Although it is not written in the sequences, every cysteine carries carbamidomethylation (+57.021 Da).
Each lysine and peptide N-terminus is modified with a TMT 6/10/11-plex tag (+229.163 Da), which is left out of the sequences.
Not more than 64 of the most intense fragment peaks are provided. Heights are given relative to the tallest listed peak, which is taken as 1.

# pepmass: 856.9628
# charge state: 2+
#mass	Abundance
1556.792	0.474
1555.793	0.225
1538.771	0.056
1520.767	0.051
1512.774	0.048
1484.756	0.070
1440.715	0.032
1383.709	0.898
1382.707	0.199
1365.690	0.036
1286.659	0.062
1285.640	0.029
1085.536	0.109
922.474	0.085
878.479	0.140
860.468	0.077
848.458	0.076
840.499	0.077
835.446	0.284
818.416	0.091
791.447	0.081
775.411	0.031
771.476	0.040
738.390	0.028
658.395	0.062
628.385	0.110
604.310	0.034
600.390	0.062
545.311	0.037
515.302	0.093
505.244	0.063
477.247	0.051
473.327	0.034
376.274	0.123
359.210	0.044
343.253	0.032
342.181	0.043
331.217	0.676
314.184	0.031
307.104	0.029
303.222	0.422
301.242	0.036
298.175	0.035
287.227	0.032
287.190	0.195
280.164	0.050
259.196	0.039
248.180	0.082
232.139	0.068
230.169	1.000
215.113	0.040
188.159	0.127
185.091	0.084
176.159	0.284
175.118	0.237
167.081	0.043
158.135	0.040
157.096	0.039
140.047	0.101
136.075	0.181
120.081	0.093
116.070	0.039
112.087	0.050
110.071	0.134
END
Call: TPSIYSPPFYVGR
Confidence in the match: secure
Formula: C79[13C]4H122N17[15N]O21 | Monoisotopic mass: 1711.9136 Da | Precursor mass error: -1.5 ppm | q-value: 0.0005 | Protein match: RING-type E3 ubiquitin transferase (NEMVEDRAFT_v1g80332, A7RG36) | Location: 399-411 | Organism: Nematostella vectensis | Order taken from the database: P2-S3, P8-Y10
Identified fragments:
112.087: R-NH3 immonium
120.081: F immonium
136.075: Y immonium
175.118: y1
215.113: y2-NH3
230.169: intact tag
232.139: y2
280.164: int PSI-H2O
298.175: int PSI
303.222: a1
314.184: y3-NH3
331.217: b1
342.181: int PPF
477.247: y4-NH3
505.244: int PPFY
515.302: b3
600.390: a4
604.310: int PPFYV
628.385: b4
738.390: y6
791.447: b5
818.416: y7-NH3
835.446: y7
860.468: b6-H2O
878.479: b6
922.474: y8
1085.536: y9
1365.690: y12-NH3
1382.707: b10

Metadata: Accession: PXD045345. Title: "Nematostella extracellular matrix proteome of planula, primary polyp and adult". The sample was prepared from Nematostella vectensis. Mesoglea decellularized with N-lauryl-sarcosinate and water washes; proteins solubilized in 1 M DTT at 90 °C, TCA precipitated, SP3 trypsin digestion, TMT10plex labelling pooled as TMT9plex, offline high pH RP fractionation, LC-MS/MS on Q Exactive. Experimental condition: material: decellularized mesoglea (extracellular matrix). The proteins were cleaved with trypsin. Mass spectrometer used: Q Exactive.